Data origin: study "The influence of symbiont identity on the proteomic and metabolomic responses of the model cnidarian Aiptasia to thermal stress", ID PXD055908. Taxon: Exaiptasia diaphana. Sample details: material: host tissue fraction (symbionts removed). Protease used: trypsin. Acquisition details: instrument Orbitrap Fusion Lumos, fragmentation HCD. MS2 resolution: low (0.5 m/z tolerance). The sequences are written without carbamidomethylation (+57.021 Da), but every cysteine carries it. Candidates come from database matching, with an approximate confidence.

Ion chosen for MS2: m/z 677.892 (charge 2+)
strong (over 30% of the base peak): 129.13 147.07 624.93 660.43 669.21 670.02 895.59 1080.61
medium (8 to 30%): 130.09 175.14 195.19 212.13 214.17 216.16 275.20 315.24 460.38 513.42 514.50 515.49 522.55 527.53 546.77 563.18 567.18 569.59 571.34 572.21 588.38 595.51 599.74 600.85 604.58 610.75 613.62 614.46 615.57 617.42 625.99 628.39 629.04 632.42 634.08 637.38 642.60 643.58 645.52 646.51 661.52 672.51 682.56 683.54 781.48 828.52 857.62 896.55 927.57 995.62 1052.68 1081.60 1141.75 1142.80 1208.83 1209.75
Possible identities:
#1 VNTLVRPDGQKK [0.99]
Share of listed intensity explained: 44% | Bonds covered: 9 of 11 | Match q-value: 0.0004 | From protein: Large ribosomal subunit protein uL23 N-terminal domain-containing protein (A0A913XSQ3) | Residues: 125-136 | Protein's organism: Exaiptasia diaphana | Neutral mass: 1353.769 Da | Stretches of unproven order: P7-D8, G9-Q10
Peak identities: 129.13 y1-H2O; 669.21 p-H2O++; 895.59 b8; 1080.61 b10; 147.07 y1; 1081.60 b10 13C; 460.38 y4; 275.20 y2; 214.17 b2; 1208.83 b11; 315.24 b3; 628.39 y11++; 1141.75 y10; 927.57 y8; 683.54 b6; 828.52 y7; 896.55 b8 13C; 1052.68 a10; 672.51 y6; 1142.80 y10 13C